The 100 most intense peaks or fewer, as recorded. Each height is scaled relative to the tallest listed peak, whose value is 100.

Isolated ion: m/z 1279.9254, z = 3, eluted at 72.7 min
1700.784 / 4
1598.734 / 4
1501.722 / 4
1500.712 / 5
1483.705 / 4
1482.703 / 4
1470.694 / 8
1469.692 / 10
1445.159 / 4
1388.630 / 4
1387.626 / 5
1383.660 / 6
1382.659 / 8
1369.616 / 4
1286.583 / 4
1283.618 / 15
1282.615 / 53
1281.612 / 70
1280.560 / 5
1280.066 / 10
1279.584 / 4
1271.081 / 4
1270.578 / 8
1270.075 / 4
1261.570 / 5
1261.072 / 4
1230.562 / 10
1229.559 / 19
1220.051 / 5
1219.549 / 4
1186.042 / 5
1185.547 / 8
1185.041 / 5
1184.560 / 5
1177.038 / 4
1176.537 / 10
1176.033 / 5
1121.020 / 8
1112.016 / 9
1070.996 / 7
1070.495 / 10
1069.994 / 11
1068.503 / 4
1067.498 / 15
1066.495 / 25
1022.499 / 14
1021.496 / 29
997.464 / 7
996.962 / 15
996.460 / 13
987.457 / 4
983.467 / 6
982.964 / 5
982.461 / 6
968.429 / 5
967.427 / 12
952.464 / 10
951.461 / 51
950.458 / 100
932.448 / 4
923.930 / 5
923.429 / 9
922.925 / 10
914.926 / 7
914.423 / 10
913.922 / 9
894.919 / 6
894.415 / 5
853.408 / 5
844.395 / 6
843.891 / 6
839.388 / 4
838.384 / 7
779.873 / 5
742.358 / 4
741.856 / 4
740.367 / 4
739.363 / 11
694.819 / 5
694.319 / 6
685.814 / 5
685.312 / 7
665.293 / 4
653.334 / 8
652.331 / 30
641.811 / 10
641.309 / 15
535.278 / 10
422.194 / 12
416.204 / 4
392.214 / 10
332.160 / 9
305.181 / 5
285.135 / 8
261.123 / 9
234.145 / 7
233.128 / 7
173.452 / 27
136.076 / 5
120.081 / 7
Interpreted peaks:
ion	m/z
y9	950.458
y12	1281.612
y12 13C	1282.615
y9 13C	951.461
y6	652.331
y10	1021.496
b9	1066.495
b10	1229.559
b18^2 13C	996.962
b9 13C	1067.498
y12^2	641.309
y12 13C2	1283.618
y10 13C	1022.499
b18^2	996.460
b3	422.194
b8	967.427
b19^2	1069.994
y7	739.363
b19^2 13C	1070.495
b10 13C	1230.562
y14	1469.692
b17-18^2 13C	914.423
b4	535.278
y9 13C2	952.464
b17^2	922.925
y12^2 13C	641.811
b21-18^2 13C	1176.537
y4	392.214
b17^2 13C	923.429
int. PYA	332.160
int. PY	261.123
b17-18^2	913.922
y13	1382.659
y6 13C	653.334
b2	285.135
y14 13C	1470.694
b23-18^2 13C	1270.578
b21^2 13C	1185.547
immonium F	120.081
b19^2 13C2	1070.996
y2	234.145
b12-18^2	685.312
b7	838.384
int. PY-28	233.128
b17-18^2 13C2	914.926
b18^2 13C2	997.464
b15^2	843.891
b15^2 13C	844.395
y13 13C	1383.660
b12^2	694.319
b16^2 13C	894.919
b12-18^2 13C	685.814
b21^2	1185.041
b13	1500.712
b16^2	894.415
y3	305.181
b22-18^2 13C	1220.051
immonium Y	136.076
b21-18^2	1176.033
y11	1184.560
b12	1387.626
b21^2 13C2	1186.042
b12^2 13C	694.819
y8	853.408
b8 13C	968.429
b17^2 13C2	923.930
b23-18^2	1270.075
y7 13C	740.367
b13 13C	1501.722
b23-18^2 13C2	1271.081
b18-18^2	987.457
b13-18	1482.703
b12 13C	1388.630
b11	1286.583
b22-18^2	1219.549
b7 13C	839.388
b12-18	1369.616
b21-18^2 13C2	1177.038
y15	1598.734
b9 13C2	1068.503
b13-18 13C	1483.705
b13-18^2 13C	742.358
y9-18	932.448
b13-18^2	741.856
Peptide matches:
  FHHISTDEVYGTLGETGFFTESTPYAPNSPYSASK [secure, 99%]
Chemical formula: C174H245N41O58
Monoisotopic mass: 3836.7482 Da
Bonds covered: 28 of 34
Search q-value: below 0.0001
From protein: dTDP-glucose 4,6-dehydratase (rfbB2, A0AA86AP28)
Observed mass: 3836.754 Da

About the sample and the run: Organisms in this study: Sulfurospirillum multivorans and Sulfurospirillum cavolei NBRC 109482. The sample: material: cells; extract: crude extract, short SDS gel cleanup. The proteins underwent trypsin digestion. Fragment spectra were generated by HCD and measured on Orbitrap Fusion.